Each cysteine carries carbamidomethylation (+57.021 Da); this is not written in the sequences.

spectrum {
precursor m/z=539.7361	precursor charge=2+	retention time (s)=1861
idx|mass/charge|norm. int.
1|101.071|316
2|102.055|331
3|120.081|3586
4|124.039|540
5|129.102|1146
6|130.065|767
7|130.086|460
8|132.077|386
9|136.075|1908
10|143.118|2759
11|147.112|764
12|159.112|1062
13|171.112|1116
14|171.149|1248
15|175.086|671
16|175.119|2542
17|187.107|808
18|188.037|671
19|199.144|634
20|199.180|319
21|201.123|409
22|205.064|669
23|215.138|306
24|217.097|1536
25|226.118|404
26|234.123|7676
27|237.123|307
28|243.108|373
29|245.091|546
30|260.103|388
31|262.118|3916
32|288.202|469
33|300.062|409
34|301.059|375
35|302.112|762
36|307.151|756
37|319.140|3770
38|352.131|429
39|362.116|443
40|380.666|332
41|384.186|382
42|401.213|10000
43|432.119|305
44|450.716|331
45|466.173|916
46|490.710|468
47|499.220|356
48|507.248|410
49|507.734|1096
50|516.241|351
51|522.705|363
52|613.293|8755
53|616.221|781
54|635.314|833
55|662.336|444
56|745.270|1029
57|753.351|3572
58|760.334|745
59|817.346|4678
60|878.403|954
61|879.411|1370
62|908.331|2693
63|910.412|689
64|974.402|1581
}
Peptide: NFGM(ox)PDPER (prob. 0.99)
Chemical formula: C45H67N13O16S; Calculated monoisotopic mass: 1077.4549 Da; Mass error: +2.5 ppm; Intensity explained: 63%; Backbone bonds with an ion: 6 of 8; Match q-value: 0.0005; Protein: Xylulose kinase (AXG93_3545s1070, A0A176VX18); Taxon: Marchantia polymorpha; Precursor neutral mass: 1077.458 Da; Order taken from the database: N1-F2, P7-E8
Peak assignments: {"y3": 401.213, "y5": 613.293, "a2": 234.123, "y7": 817.346, "b2": 262.118, "b3": 319.140, "imm. F": 120.081, "y7-CH4SO": 753.351, "y1": 175.119, "prec-CH4SO^2+": 507.734, "b4": 466.173, "b3-NH3": 302.112, "y5^2+": 307.151, "y6": 760.334, "internal GM(ox)": 205.064, "b2-NH3": 245.091, "internal FGM(ox)": 352.131, "y3-NH3": 384.186, "y4-NH3": 499.220, "y4": 516.241, "y6^2+": 380.666, "imm. E": 102.055}

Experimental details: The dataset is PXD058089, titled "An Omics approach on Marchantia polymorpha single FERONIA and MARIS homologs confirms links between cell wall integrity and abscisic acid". Sample species: Marchantia polymorpha. Protease for the digest: trypsin. The fragmentation method was HCD, and the measurements were made on Q Exactive Plus.